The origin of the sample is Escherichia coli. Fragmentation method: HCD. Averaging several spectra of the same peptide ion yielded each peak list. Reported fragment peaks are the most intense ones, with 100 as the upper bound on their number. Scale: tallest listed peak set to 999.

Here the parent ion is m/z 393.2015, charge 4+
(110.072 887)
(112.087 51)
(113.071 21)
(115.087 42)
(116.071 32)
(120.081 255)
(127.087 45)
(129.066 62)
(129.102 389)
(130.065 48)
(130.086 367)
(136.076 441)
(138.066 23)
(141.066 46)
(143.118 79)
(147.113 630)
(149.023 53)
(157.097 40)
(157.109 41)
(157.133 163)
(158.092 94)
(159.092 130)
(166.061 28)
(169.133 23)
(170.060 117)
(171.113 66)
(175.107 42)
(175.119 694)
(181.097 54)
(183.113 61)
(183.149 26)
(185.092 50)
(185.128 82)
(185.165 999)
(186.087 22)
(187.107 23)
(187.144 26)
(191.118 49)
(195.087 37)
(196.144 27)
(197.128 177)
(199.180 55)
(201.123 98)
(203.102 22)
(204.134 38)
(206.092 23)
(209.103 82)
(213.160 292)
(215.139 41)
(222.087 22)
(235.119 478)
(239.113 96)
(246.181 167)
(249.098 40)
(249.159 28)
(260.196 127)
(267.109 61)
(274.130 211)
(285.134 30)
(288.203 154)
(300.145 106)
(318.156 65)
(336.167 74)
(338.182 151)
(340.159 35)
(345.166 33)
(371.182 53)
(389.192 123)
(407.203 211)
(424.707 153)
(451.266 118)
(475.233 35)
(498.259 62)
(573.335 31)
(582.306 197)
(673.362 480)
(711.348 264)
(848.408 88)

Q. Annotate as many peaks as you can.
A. imm H = 110.072 | imm R-NH3 = 112.087 | imm Y = 136.076 | y1-H2O = 157.109 | y1-NH3 = 158.092 | y1 = 175.119 | b2 = 235.119 | b3-H2O = 318.156 | b3 = 336.167 | y2 = 338.182 | int(TTH) = 340.159 | b4-H2O = 389.192 | b4 = 407.203 | y6++ = 424.707 | y3 = 451.266 | y7++ = 475.233 | y4 = 582.306 | y5 = 711.348 | y6 = 848.408

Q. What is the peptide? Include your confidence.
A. HPTALTTHEMLYR
How sure: very strong, 99%

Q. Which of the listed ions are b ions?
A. b2, b3 and b4.

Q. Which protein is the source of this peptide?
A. NAD kinase (nadK, P0A7B3), residues 16 to 28.

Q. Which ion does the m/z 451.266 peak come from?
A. You are looking at y3 at m/z 451.266, which corresponds to the last 3 residues (LYR), charge 1+.